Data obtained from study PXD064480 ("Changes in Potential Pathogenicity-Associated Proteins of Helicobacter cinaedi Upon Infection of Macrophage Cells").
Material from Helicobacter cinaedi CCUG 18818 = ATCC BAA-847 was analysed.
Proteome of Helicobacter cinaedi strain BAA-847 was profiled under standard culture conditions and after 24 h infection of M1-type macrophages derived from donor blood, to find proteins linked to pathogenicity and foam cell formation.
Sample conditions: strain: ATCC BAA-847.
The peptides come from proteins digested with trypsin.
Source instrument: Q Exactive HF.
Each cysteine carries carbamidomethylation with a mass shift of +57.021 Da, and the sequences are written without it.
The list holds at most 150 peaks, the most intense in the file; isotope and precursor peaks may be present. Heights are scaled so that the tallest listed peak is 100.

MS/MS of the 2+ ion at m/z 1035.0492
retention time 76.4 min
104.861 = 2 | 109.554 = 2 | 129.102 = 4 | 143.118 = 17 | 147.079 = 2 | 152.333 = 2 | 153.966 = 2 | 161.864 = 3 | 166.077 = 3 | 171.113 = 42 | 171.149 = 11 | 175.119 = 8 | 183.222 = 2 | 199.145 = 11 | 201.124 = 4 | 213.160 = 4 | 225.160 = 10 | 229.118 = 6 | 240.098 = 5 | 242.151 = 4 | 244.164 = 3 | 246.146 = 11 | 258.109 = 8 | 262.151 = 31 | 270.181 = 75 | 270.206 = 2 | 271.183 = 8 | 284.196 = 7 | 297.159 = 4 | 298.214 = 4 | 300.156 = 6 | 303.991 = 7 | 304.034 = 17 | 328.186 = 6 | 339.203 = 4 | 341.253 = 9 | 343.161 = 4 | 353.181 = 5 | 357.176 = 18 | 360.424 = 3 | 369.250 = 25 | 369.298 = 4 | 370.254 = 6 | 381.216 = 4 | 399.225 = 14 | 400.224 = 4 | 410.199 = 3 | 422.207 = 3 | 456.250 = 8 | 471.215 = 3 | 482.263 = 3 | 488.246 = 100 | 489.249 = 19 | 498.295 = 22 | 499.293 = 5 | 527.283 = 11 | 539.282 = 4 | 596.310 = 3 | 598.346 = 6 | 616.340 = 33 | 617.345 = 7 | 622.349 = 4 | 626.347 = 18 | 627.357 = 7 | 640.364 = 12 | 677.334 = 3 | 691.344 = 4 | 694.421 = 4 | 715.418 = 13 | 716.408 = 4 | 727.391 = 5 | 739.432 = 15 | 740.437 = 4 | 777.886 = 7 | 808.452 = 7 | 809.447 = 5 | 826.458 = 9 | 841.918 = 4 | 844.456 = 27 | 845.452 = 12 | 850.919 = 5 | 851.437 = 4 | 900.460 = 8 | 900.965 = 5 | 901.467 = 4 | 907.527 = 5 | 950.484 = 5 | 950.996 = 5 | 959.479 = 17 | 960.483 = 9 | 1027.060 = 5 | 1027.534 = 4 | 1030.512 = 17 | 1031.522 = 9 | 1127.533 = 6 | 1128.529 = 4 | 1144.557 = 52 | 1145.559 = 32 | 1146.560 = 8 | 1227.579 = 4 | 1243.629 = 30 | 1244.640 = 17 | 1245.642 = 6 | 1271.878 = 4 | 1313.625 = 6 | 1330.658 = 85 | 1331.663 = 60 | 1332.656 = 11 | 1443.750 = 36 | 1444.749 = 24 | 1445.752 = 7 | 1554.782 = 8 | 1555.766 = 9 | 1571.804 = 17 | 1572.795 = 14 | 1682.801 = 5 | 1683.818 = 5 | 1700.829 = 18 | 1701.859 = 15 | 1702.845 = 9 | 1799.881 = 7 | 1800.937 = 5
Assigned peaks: 175.12 = y1 +R, 262.15 = y2 +S, 488.25 = y4 +PE, 616.34 = y5 +K, 715.42 = y6 +V, 844.46 = y7 +E, 959.48 = y8 +D, 1030.51 = y9 +A, 1144.56 = y10 +N, 1243.63 = y11 +V, 1330.66 = y12 +S, 1443.75 = y13 +L, 1571.80 = y14 +Q, 1700.83 = y15 +E, 850.92 = y15++, 900.46 = y16++ +V, 171.11 = b2 +AV, 270.18 = b3 +V, 369.25 = b4 +V, 498.30 = b5 +E, 626.35 = b6 +Q, 739.43 = b7 +L, 826.46 = b8 +S, 471.22 = y4-NH3, 1127.53 = y10-NH3, 1313.63 = y12-NH3, 1554.78 = y14-NH3, 777.89 = y14-NH3++, 841.92 = y15-H2O++, 808.45 = b8-H2O, 907.53 = b9-H2O, 143.12 = a2, 341.25 = a4, 171.15 = internal-VV-CO, 199.15 = internal-VV, 201.12 = internal-LS, 229.12 = internal-VE, 240.10 = internal-EQ-H2O, 242.15 = internal-QL, 258.11 = internal-EQ, 298.21 = internal-VVV, 328.19 = internal-VVE, 357.18 = internal-VEQ, 271.18 = b3 isotope, 370.25 = b4 isotope, 489.25 = y4 isotope, 499.29 = b5 isotope, 617.35 = y5 isotope, 740.44 = b7 isotope, 845.45 = y7 isotope, 900.97 = y16++ isotope, 901.47 = y16++ 2nd isotope, 960.48 = y8 isotope, 1031.52 = y9 isotope, 1128.53 = y10-NH3 isotope, 1145.56 = y10 isotope, 1146.56 = y10 2nd isotope, 1244.64 = y11 isotope, 1245.64 = y11 2nd isotope, 1331.66 = y12 isotope, 1332.66 = y12 2nd isotope, 1444.75 = y13 isotope, 1445.75 = y13 2nd isotope, 1572.80 = y14 isotope
Suggested sequence: AVVVEQLSVNADEVKPESR [99%]
Theoretical neutral mass: 2068.0800 Da | Share of listed intensity explained: 78% | Bond coverage: 16 of 18 | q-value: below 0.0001 | Source protein: Acyl carrier protein (acpP, A0ABN0BBZ6) | Species: Helicobacter cinaedi | Measured neutral mass: 2068.084 Da | Order not shown by the fragments: A1-V2, P16-E17